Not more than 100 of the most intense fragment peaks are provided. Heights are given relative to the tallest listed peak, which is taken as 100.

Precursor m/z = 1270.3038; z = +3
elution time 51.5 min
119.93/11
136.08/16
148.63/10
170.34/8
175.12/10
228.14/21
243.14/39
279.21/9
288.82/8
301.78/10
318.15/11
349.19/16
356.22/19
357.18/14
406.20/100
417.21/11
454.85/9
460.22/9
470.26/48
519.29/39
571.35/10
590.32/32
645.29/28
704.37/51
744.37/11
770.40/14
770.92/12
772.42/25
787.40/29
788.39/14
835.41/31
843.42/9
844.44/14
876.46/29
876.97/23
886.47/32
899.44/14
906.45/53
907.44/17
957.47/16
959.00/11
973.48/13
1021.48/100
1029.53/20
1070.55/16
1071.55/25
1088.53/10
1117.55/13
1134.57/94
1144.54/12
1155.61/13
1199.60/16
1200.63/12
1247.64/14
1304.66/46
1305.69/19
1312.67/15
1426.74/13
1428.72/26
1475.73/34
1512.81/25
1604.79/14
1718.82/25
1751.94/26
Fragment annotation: [(175.12, "y1 +R"), (349.19, "y3 +SS"), (406.20, "y4 +G"), (519.29, "y5 +L"), (590.32, "y6 +A"), (704.37, "y7 +N"), (835.41, "y8 +M"), (906.45, "y9 +A"), (1021.48, "y10 +D"), (1134.57, "y11 +I"), (1247.64, "y12 +L"), (1304.66, "y13 +G"), (1475.73, "y15 +GN"), (1604.79, "y16 +E"), (1718.82, "y17 +N"), (243.14, "b2 +IE"), (356.22, "b3 +L"), (470.26, "b4 +N"), (787.40, "b7 +PGY"), (886.47, "b8 +V"), (1071.55, "b10 +NA"), (1199.60, "b11 +Q"), (1312.67, "b12 +L"), (1426.74, "b13 +N"), (1117.55, "y11-NH3"), (228.14, "int. LN"), (318.15, "int. PGY"), (357.18, "int. ELN"), (136.08, "immonium Y")]
First choice: IELNPGYVNAQLNLSTTYVNEGNGLIDAMNALGSSR - secure, 99%
Elemental formula: C163H262N46O57S
Calculated monoisotopic mass: 3807.8738 Da
Precursor error: +4.1 ppm
Intensity explained: 65%
From protein: Tetratricopeptide TPR_1 repeat-containing protein (Celly_2415, F0RHG6)
Species: Cellulophaga lytica
Peptide ends: one end was not made by the enzyme
Stretches of unproven order: I1-E2, P5-Y7, N9-A10, L14-V19, G22-N23

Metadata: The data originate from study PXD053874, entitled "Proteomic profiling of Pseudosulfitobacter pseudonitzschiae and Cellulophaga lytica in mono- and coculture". The study covers Cellulophaga lytica and Pseudosulfitobacter pseudonitzschiae. Conditions of this sample: material: cells from agar colonies; medium: RMAR agar (1.2% agar). Protein digestion was performed with trypsin. Spectra were recorded on Orbitrap Exploris 480 using HCD fragmentation.